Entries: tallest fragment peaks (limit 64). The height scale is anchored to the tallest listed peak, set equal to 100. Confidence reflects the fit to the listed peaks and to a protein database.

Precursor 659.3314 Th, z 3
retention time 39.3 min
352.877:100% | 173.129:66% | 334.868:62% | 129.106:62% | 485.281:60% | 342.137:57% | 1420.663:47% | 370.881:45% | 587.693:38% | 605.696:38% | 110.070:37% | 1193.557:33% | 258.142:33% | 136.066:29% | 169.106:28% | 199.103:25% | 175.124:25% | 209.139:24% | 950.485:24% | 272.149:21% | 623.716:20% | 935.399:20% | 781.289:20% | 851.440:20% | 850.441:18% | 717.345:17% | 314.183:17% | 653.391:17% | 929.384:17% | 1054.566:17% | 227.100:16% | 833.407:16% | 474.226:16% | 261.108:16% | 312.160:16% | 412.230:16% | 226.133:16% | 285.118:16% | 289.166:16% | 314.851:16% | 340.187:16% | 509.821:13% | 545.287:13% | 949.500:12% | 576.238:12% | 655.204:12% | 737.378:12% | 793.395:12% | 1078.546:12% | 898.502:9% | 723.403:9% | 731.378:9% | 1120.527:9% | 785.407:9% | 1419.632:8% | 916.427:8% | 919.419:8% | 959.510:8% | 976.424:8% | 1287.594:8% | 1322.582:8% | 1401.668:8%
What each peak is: y2 +NR = 289.166 | y4 +PV = 485.281 | y7 +GNH = 793.395 | y8 +G = 850.441 | y9 +V = 949.500 | y10 +E = 1078.546 | y11 +D = 1193.557 | y8-NH3 = 833.407 | y13-H2O = 1401.668 | a2 = 173.129 | H immonium = 110.070
Proposed sequence: TVSGLVPEDEVGGNHPVNR - good
Modifications: none
Formula: C83H134N26O30
Error: -1.8 ppm
Share of listed intensity explained: 20%
Bonds covered: 7 of 18
From protein: DUF3499 domain-containing protein (Cgl0745, Q8NSD1)
Residues: 88-106
Taxon: Corynebacterium glutamicum

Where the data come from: Sample from Corynebacterium glutamicum ATCC 13032. The study examines how the soil bacterium Corynebacterium glutamicum adjusts its proteome to iron limitation during growth in glucose minimal medium. Wild-type cells were grown with regular (36 µM) or low (1 µM) iron in biological triplicates, with technical replicates, and harvested in late exponential phase. They were analysed by shotgun nanoLC-MS/MS and SWATH-MS quantification. Experimental condition: strain: ATCC 13032; genotype: wild type; material: cells; medium: glucose minimal medium; time: late exponential phase; treatment: regular iron; dose: 36 µM iron. Digest: trypsin. What were the spectra measured on? TripleTOF 6600.